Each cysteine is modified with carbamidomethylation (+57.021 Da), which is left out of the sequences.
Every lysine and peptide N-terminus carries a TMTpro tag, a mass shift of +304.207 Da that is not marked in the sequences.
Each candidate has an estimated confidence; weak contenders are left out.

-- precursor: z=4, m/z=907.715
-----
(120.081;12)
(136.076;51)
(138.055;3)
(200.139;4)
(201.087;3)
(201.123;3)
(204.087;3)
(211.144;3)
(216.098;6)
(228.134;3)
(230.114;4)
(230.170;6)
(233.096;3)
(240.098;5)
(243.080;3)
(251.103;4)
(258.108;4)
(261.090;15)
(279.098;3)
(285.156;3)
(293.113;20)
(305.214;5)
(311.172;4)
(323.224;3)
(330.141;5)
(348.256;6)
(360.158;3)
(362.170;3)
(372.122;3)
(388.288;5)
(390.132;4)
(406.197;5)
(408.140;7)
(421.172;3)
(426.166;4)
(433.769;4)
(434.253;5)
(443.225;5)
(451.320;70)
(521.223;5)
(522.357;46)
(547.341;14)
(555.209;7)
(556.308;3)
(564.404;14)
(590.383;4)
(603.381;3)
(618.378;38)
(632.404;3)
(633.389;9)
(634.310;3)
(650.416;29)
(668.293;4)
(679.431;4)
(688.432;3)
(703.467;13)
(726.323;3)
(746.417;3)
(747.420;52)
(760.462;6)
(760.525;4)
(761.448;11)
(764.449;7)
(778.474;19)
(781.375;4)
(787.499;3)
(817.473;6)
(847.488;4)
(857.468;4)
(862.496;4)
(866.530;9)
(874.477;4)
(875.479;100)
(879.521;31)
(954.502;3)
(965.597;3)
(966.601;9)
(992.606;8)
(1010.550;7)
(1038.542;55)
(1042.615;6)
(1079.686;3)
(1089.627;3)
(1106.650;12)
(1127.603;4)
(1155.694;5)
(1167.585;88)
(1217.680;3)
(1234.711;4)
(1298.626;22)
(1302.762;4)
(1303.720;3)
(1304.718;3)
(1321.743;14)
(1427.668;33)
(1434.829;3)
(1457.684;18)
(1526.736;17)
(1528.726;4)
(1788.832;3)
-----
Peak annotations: y1 +K at 451.32 | y2 +A at 522.36 | y3 +Q at 650.42 | y4 +Q at 778.47 | y5 +T at 879.52 | y6 +L at 992.61 | y7 +N at 1106.65 | y8 +Q at 1234.71 | y9 +S at 1321.74 | y10 +L at 1434.83 | b1 +E at 434.25 | b2 +L at 547.34 | b3 +A at 618.38 | b4 +E at 747.42 | b5 +Q at 875.48 | b6 +Y at 1038.54 | b7 +E at 1167.59 | b8 +M at 1298.63 | b9 +E at 1427.67 | b10 +V at 1526.74 | b12 +FD at 1788.83 | y3-H2O at 632.40 | y3-NH3 at 633.39 | y4-H2O at 760.46 | y4-NH3 at 761.45 | y5-NH3 at 862.50 | y7-NH3 at 1089.63 | y8-NH3 at 1217.68 | y9-H2O at 1303.72 | y9-NH3 at 1304.72 | b5-H2O at 857.47 | a3 at 590.38 | a5 at 847.49 | a6 at 1010.55 | int(NL-CO) at 200.14 | int(AE) at 201.09 | int(LS) at 201.12 | int(SQ) at 216.10 | int(NL) at 228.13 | int(TQ) at 230.11 | int(EM-CO) at 233.10 | int(EQ-H2O) at 240.10 | int(EM-H2O) at 243.08 | int(DY-CO) at 251.10 | int(EQ) at 258.11 | int(EM) at 261.09 | int(DY) at 279.10 | int(YE) at 293.11 | int(SQN) at 330.14 | int(MEV) at 360.16 | int(VFD) at 362.17 | int(EME-H2O) at 372.12 | int(EME) at 390.13 | int(YEL) at 406.20 | int(DYE) at 408.14 | int(EQY) at 421.17 | int(FDY) at 426.17 | int(LSQN) at 443.23 | int(DYEL) at 521.22 | int(FDYE) at 555.21 | immonium F at 120.08 | immonium Y at 136.08 | whole tag at 305.21
Rank 1: ELAEQYEMEVFDYELLSQNLTQQAK (0.99)
PTMs: only the fixed ones
Matched intensity: 83%
Source protein: Dedicator of cytokinesis 2 (Dock2, A0A8I5ZRT6)
Species: Rattus norvegicus
Measured neutral mass: 3626.831 Da

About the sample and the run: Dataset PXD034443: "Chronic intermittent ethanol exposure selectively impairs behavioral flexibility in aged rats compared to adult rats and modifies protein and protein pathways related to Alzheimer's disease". The sample was sourced from Rattus norvegicus. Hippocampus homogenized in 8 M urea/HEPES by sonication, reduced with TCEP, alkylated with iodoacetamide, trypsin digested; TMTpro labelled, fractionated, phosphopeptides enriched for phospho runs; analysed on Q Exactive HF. Conditions of this sample: material: hippocampus; time: young adult (8 weeks old at start); tmt mix: ethanol gavage and water gavage rats; fraction: 20. The peptides come from proteins digested with trypsin. What were the spectra measured on? Q Exactive HF.